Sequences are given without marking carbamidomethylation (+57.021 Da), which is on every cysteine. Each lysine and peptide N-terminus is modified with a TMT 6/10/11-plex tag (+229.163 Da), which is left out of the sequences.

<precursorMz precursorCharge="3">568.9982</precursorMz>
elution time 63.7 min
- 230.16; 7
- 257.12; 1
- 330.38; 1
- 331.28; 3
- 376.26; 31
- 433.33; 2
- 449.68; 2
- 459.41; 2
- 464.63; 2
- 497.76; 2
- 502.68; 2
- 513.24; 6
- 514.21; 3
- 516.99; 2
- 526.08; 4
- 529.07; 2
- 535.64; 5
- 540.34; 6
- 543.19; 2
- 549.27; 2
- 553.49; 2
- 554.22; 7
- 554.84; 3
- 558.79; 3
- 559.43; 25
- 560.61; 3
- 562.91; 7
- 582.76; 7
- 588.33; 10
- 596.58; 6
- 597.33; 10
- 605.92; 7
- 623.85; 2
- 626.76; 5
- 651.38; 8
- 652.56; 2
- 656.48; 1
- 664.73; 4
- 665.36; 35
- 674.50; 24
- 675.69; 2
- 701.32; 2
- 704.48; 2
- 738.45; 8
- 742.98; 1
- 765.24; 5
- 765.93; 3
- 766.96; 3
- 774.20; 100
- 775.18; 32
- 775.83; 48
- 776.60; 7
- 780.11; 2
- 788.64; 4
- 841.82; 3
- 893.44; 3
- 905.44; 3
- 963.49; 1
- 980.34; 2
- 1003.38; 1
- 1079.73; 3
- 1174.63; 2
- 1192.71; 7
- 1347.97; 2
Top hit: none found
Observed mass: 1703.973 Da

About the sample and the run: The study covers Homo sapiens and Mus musculus. Experimental condition: material: sorted blood reticulocytes; method: TMT multiplexed, SPS-MS3 with FAIMS; fraction: BPRP fraction 03. Digestion was done with trypsin. Fragmentation = CID. MS2 resolution: low (0.5 m/z tolerance).